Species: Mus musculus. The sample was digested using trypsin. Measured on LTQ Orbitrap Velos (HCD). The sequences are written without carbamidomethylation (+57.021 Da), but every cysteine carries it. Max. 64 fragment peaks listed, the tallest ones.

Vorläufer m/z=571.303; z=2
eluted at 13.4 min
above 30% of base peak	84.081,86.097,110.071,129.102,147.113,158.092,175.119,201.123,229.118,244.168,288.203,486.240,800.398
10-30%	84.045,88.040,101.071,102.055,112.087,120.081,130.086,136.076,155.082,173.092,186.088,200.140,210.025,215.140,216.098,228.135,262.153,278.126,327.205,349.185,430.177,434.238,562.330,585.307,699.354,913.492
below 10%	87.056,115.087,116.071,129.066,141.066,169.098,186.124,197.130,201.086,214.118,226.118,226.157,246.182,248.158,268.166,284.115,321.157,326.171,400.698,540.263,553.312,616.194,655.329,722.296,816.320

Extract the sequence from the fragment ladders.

The 2+ precursor ion, m/z 571.303, has neutral mass 1140.591 Da.

y ladder as read from the C-terminus, with water plus a proton (19.018) as the base:
y1 175.119: +156.101 = R
y2 262.153: +87.034 = S
y3 349.185: +87.032 = S
y4 486.240: +137.055 = H
y5 585.307: +99.067 = V
y6 699.354: +114.047 = N
y7 800.398: +101.044 = T
y8 913.492: +113.094 = L/I
What is left from the last y ion to MH+: 228.11 = maybe D + L/I, or E + V, or M + P; order not shown

So far the sequence reads (228.11 Da)LTNVHSSR, with masses in place of the unread parts. Leu and Ile weigh the same, so both are written L.

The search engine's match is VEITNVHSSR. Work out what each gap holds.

228.11 = VE (calculated 228.111)
The whole peptide comes to 1140.589 Da, against 1140.591 measured.

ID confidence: very strong
Labelled peaks: 86.097 = imm(L/I), 175.119 = y1, 110.071 = imm(H), 229.118 = b2, 201.123 = a2, 800.398 = y7, 158.092 = y1-NH3, 486.240 = y4, 215.140 = internal IT, 84.045 = imm(E-H2O), 102.055 = imm(E), 699.354 = y6, 349.185 = y3, 913.492 = y8, 112.087 = imm(R-NH3), 585.307 = y5, 262.153 = y2, 216.098 = internal TN, 214.118 = internal NV, 186.124 = internal NV-CO, 400.698 = y7^2, 197.130 = internal IT-H2O, 540.263 = b5-NH3, 87.056 = imm(N)